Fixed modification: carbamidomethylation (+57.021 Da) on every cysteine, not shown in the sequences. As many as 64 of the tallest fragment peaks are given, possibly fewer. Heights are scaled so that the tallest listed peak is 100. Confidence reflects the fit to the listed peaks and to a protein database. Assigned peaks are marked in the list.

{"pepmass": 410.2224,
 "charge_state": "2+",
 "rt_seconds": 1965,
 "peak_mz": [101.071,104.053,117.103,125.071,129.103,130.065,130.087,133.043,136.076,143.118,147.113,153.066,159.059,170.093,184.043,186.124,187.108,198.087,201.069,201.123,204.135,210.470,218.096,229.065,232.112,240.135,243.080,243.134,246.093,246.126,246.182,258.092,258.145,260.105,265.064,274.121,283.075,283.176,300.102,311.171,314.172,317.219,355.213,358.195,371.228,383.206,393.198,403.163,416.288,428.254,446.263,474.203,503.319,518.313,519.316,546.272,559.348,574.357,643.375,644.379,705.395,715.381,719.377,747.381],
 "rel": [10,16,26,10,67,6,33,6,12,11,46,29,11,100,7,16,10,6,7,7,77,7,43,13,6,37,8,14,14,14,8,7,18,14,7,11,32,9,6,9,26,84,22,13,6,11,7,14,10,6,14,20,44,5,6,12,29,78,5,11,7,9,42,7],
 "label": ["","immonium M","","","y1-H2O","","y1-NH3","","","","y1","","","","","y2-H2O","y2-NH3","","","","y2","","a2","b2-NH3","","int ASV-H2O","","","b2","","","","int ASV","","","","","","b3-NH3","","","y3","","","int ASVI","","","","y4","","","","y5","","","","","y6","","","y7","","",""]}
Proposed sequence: NMASVIGK 99%
Modified residues: none
Theoretical neutral mass: 818.4320 Da
Matched intensity: 49%
Cleavages seen: 7 of 7
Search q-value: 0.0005
Observed mass: 818.430 Da
Order taken from the database: none

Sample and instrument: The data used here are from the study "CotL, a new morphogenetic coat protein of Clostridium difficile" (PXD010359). The sample is from Clostridioides difficile 630. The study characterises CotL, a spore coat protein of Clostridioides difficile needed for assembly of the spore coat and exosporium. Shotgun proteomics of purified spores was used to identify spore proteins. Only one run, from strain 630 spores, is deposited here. Sample conditions: strain: 630; material: spores; extract: total spore proteins, urea 8 M. Protease: trypsin. Acquired on Q Exactive HF with HCD.